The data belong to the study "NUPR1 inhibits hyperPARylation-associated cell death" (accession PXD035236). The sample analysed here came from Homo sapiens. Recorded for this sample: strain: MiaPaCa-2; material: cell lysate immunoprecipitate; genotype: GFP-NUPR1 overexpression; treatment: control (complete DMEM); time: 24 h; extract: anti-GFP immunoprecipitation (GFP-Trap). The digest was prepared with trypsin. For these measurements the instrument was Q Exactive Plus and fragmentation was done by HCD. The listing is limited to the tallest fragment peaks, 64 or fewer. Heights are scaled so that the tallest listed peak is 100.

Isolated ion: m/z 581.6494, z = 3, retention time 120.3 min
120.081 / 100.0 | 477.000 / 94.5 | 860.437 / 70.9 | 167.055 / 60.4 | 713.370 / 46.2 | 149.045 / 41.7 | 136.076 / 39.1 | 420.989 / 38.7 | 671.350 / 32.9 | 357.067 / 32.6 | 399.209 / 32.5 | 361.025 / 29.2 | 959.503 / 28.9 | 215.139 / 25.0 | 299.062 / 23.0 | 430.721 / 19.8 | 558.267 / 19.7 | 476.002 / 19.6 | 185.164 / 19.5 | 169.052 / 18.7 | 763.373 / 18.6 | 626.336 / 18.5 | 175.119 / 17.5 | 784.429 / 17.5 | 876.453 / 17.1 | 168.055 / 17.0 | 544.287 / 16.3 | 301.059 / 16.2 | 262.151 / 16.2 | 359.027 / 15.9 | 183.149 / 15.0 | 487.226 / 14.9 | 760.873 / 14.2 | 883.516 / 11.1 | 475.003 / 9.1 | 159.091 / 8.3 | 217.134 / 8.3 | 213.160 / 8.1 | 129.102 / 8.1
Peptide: IPFNQALVFSNLHSR
Conf.: firm
Runners-up: none in contention
Chemical formula: C80H123N23O21
Theoretical neutral mass: 1741.9264 Da
Mass error: -0.0 ppm
Share of listed intensity explained: 45%
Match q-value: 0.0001
Organism: Homo sapiens
Measured neutral mass: 1741.926 Da
Ions assigned: Imm-F at 120.08 | y7 at 860.44 | y6 at 713.37 | b6 at 671.35 | y3 at 399.21 | y8 at 959.50 | y7++ at 430.72 | internal PFNQA at 558.27 | internal LV-CO at 185.16 | y5 at 626.34 | y1 at 175.12 | b7 at 784.43 | y2 at 262.15 | a2 at 183.15 | internal PFNQ at 487.23 | internal LV at 213.16